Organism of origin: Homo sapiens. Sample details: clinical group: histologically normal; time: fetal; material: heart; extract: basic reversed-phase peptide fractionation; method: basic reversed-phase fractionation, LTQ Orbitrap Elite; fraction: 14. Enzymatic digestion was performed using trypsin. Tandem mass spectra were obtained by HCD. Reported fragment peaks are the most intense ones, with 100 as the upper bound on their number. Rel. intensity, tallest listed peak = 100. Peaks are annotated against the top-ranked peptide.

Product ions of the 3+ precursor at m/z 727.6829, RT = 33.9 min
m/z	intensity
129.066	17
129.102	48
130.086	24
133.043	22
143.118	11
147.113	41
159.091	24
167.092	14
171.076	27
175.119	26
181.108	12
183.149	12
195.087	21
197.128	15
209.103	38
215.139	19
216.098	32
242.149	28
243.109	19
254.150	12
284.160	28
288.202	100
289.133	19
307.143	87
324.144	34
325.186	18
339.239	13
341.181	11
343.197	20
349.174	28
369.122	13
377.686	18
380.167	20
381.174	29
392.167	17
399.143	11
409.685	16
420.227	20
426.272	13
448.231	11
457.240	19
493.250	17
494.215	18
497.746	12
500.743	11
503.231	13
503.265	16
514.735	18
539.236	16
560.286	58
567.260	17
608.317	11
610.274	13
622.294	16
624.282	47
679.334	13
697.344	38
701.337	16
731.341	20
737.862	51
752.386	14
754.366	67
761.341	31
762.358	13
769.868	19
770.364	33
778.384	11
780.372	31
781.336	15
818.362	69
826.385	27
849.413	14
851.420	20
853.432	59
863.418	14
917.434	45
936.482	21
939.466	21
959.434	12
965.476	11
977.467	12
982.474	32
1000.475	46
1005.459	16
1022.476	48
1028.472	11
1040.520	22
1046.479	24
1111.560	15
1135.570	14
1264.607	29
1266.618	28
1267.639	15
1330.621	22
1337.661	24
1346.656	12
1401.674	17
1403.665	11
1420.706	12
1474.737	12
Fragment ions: 307.14 [y2] | 818.36 [y7] | 754.37 [y7-CH4SO] | 853.43 [y8-CH4SO] | 560.29 [y5-CH4SO] | 737.86 [y14-CH4SO^2] | 1022.48 [b10] | 129.10 [y1-H2O] | 624.28 [y5] | 917.43 [y8] | 147.11 [y1] | 697.34 [y6-CH4SO] | 770.36 [y14^2 isotope] | 982.47 [y9-CH4SO] | 780.37 [b7] | 761.34 [y6] | 381.17 [y6^2] | 1264.61 [b12] | 1266.62 [y12-CH4SO] | 349.17 [y6-CH4SO^2] | 242.15 [b3] | 1337.66 [y13-CH4SO] | 1046.48 [y9] | 130.09 [y1-NH3] | 159.09 [W immonium] | 1330.62 [y12] | 133.04 [C(cam) immonium] | 420.23 [y3] | 343.20 [b4] | 851.42 [b8] | 380.17 [int. HAGN] | 243.11 [int. AGN] | 769.87 [y14^2] | 457.24 [b5] | 289.13 [y2-H2O] | 514.74 [y9-H2O^2] | 377.69 [y7-CH4SO^2] | 325.19 [b4-H2O] | 129.07 [b2] | 567.26 [y4] | 1401.67 [y13] | 409.69 [y7^2] | 1005.46 [b10-NH3] | 503.27 [y4-CH4SO] | 539.24 [int. TNWH] | 701.34 [y13^2] | 752.39 [a7] | 1135.57 [b11] | 762.36 [b7-H2O] | 503.23 [b10-NH3^2] | 1420.71 [b14] | 1346.66 [b13-NH3] | 399.14 [int. GHGM(ox)] | 1028.47 [y9-H2O] | 1403.67 [b14-NH3]
Top hit: AGLTNWHAGNIEVGHGM(ox)IC(cam)K
Confidence: 0.99
Calculated mass: 2180.0255 Da
Backbone bonds with an ion: 17 of 19
Measured neutral mass: 2180.027 Da
Residues whose order the peaks leave open: A1-G2, G9-N10